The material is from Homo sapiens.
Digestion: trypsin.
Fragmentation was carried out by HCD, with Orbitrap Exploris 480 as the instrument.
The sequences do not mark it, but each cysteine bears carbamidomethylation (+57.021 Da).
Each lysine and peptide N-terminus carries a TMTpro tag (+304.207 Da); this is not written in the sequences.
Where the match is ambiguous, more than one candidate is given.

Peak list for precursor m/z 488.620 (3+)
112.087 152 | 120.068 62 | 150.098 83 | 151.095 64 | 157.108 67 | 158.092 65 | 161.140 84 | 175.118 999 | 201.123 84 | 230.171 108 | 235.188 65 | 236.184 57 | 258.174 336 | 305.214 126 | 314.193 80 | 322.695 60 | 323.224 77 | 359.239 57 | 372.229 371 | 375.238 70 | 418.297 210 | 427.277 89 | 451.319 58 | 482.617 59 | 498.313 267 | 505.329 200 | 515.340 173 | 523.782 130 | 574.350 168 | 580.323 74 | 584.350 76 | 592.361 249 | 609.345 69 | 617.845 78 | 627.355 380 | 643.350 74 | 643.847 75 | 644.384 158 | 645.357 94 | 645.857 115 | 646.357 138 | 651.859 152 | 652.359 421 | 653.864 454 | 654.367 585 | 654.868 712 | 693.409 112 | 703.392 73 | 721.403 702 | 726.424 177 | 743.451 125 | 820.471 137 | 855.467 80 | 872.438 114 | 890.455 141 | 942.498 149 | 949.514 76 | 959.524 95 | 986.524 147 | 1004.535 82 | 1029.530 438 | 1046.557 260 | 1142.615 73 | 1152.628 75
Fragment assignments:
y1+	175.118
y4+	515.340
y4++	258.174
y5+	644.384
y5++	322.695
y6+	743.451
y6++	372.229
y8+	959.524
y9+	1046.557
y9++	523.782
b1+	418.297
b2+	505.329
b3+	592.361
b4+	721.403
b5+	820.471
b6+	949.514
y1-H2O+	157.108
y1-NH3+	158.092
y2-NH3+	314.193
y3-NH3+	427.277
y4-NH3+	498.313
y5-NH3+	627.355
y6-NH3+	726.424
y7-NH3+	855.467
y8-NH3+	942.498
y9-NH3+	1029.530
b3-H2O+	574.350
b4-H2O+	703.392
a4+	693.409
precursor-H2O+++	482.617
imm(R-NH3)	112.087
whole tag	305.214
Best hit: LSSEVEALRR
Confidence in the match: very high, 99%
Modifications: only the fixed ones
Bond coverage: 7 of 9
Protein: Desmoplakin (DSP, P15924)
Protein positions: 1657-1666
Species: Homo sapiens
Order not fixed by the main ion series: A7-R9